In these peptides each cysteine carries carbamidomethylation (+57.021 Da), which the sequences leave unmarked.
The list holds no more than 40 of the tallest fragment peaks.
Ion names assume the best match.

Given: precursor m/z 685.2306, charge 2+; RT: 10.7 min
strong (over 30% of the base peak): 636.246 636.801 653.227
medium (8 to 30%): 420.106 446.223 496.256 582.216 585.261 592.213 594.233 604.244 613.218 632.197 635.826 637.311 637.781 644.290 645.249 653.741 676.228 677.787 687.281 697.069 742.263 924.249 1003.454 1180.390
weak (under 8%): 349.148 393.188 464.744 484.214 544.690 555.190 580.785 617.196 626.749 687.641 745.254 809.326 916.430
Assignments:
b3 420.106
y4 446.223
y5 613.218
precursor-98^2+ 636.246
y6-98 644.290
precursor-18^2+ 676.228
y6 742.263
b7 924.249
Hits:
1. [Acetyl]-M[Oxidation]DDAHES[Phospho]PSDK, high, 98%
Formula: C50H77N14O27PS; Calculated mass: 1368.4541 Da; Intensity explained: 27%; Bonds covered: 4 of 10; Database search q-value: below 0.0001; Source protein: Transcription initiation factor TFIID subunit 11 (TAF11, Q15544); Protein positions: 1-11; Taxon: Homo sapiens; Neutral mass: 1368.447 Da; Order not fixed by the main ion series: M1-D3, A4-H5, P8-K11

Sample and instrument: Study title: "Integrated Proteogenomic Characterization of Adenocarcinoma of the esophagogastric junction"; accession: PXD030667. Biological source: Homo sapiens. Digested with trypsin. Mass spectrometer: autoflex.